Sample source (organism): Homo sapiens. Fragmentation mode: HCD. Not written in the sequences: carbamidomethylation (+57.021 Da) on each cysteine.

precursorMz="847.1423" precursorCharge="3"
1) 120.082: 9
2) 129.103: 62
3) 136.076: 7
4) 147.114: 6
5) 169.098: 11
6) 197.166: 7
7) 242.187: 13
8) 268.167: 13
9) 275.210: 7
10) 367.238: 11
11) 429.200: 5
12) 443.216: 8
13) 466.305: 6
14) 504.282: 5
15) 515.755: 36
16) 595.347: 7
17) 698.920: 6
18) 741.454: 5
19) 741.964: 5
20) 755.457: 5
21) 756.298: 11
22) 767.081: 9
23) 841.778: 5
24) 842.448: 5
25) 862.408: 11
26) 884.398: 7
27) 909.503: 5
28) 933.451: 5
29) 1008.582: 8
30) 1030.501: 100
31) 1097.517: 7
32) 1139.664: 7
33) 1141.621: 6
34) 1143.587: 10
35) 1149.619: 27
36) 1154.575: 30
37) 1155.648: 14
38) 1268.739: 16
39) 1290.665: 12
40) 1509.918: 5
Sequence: KIPAVVVEKDAVFIPAGWDNDKK (prob. 0.90)
Modifications: none
Chemical formula: C118H187N29O33
Theoretical neutral mass: 2538.3846 Da
Intensity explained: 69%
Cleavages seen: 9 of 22
Organism: Homo sapiens
Observed mass: 2538.405 Da
Matched peaks:
y9 1030.501
y1-H2O 129.103
y9++ 515.755
y21++ 1149.619
PAV internal 268.167
b2 242.187
y11 1290.665
PAVV internal 367.238
PA internal 169.098
y7 862.408
y10 1143.587
immonium F 120.082
PAVVVE internal 595.347
y2 275.210
PAVVV internal 466.305
b13++ 698.920
y1 147.114
b14++ 755.457
b14 1509.918
y8 933.451
y4 504.282